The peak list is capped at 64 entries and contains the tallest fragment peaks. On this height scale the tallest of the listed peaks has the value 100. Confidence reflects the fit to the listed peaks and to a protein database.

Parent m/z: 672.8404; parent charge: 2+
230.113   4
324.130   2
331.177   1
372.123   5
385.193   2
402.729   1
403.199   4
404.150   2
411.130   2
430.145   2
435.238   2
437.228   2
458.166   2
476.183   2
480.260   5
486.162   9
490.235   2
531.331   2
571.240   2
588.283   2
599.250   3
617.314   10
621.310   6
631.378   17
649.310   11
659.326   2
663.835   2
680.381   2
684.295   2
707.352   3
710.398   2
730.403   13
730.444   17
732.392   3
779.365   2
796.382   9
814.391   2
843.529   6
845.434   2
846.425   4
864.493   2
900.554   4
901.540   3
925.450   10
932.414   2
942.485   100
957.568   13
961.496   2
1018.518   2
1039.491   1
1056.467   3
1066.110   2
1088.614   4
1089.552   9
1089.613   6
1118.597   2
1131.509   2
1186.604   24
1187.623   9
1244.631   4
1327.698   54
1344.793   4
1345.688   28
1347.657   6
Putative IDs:
  GTPFPDIHWFK (confidence 99%)
Molecular formula: C67H89N15O15
Calculated mass: 1343.6663 Da
Intensity explained: 44%
Bond coverage: 7 of 10
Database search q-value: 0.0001
Protein's organism: Homo sapiens
Order not shown by the fragments: G1-T2, W9-K11
Identified fragments: y7 (942.485), y9 (1186.604), y5 (730.403), int. PDIHW (649.310), y4 (617.314), y7-NH3 (925.450), int. PDIHWF (796.382), y8 (1089.552), y3 (480.260), b4 (403.199), int. PFPDIH (707.352), y6 (845.434), p-H2O 2+ (663.835), int. IHW (437.228)

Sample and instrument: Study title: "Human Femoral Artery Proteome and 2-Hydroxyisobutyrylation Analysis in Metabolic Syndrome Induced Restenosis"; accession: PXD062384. The biological material was derived from Homo sapiens. For digestion, trypsin was used. MS/MS acquired on timsTOF Pro. Charge deconvolution was applied to those fragments whose charge was readable.